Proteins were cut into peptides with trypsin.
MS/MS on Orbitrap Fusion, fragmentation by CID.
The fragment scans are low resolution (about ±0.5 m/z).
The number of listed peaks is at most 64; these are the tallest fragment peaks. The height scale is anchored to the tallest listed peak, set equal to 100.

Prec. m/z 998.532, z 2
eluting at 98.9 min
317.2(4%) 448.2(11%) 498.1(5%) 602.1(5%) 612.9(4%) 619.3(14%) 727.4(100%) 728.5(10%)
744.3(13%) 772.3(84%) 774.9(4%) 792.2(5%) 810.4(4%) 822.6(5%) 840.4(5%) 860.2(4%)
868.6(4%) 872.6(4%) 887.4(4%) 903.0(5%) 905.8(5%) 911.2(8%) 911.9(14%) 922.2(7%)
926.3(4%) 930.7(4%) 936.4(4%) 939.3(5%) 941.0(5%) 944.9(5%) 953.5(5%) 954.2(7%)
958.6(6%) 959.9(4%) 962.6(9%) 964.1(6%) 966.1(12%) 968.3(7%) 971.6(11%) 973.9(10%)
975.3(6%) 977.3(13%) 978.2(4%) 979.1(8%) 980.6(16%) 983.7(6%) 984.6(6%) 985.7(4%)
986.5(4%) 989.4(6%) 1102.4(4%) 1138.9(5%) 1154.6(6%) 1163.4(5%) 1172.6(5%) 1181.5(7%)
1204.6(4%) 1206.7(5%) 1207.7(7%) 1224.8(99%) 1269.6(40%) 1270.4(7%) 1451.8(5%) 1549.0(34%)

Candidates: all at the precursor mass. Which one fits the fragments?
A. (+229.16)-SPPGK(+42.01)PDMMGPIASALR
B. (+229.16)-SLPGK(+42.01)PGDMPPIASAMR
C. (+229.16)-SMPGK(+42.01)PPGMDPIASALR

C, sequence (+229.16)-SMPGK(+42.01)PPGMDPIASALR. Matching b and y ions: 6 for A, 6 for B and 16 for C.

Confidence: confident
Ions assigned: 317.2 = b_1, 448.2 = b_2, 602.1 = b_4, 612.9 = y_12²⁺, 727.4 = y_7, 728.5 = y_7 isotope, 744.3 = a_5, 772.3 = b_5, 774.9 = y_15²⁺, 840.4 = y_16²⁺, 911.9 = b_16²⁺, 1154.6 = b_9, 1206.7 = y_12-H2O, 1207.7 = y_12-NH3, 1224.8 = y_12, 1269.6 = b_10, 1549.0 = y_15